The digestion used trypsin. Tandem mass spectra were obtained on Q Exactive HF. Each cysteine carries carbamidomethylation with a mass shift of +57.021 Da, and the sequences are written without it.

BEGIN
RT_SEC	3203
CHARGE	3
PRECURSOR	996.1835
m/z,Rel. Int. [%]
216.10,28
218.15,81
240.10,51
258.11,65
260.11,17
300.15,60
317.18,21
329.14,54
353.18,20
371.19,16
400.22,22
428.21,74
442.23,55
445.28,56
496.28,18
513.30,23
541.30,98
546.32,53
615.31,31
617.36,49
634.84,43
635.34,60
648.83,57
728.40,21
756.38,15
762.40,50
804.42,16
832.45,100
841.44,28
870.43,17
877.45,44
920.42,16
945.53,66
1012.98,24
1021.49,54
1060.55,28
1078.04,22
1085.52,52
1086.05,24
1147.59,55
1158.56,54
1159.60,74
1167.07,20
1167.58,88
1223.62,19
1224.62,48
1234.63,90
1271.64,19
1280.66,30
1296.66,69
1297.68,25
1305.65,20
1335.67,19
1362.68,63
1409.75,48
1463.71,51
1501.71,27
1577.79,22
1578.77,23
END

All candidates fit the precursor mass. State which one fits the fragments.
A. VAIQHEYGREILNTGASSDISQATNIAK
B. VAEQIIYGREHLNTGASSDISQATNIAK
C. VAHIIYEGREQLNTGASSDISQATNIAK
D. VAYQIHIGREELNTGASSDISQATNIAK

VAEQIIYGREHLNTGASSDISQATNIAK, candidate B.

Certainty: 0.99
Peak annotations: [(218.15, "y2"), (445.28, "y4"), (546.32, "y5"), (617.36, "y6"), (832.45, "y8"), (945.53, "y9"), (1060.55, "y10"), (1147.59, "y11"), (1234.63, "y12"), (1305.65, "y13"), (1362.68, "y14"), (1463.71, "y15"), (1577.79, "y16"), (1167.07, "y22^2"), (1223.62, "y23^2"), (300.15, "b3"), (428.21, "b4"), (541.30, "b5"), (1159.60, "b10"), (1296.66, "b11"), (648.83, "b11^2"), (1409.75, "b12"), (762.40, "b13^2"), (841.44, "b15^2"), (1021.49, "b19^2"), (1078.04, "b20^2"), (1271.64, "b24^2"), (728.40, "y7-NH3"), (1158.56, "y22-NH3^2"), (1335.67, "y25-NH3^2"), (804.42, "b14-NH3^2"), (1012.98, "b19-NH3^2"), (400.22, "a4"), (216.10, "int. NT"), (240.10, "int. EQ-H2O"), (258.11, "int. EQ"), (329.14, "int. AEQ"), (353.18, "int. EQI-H2O"), (371.19, "int. EQI"), (442.23, "int. AEQI")]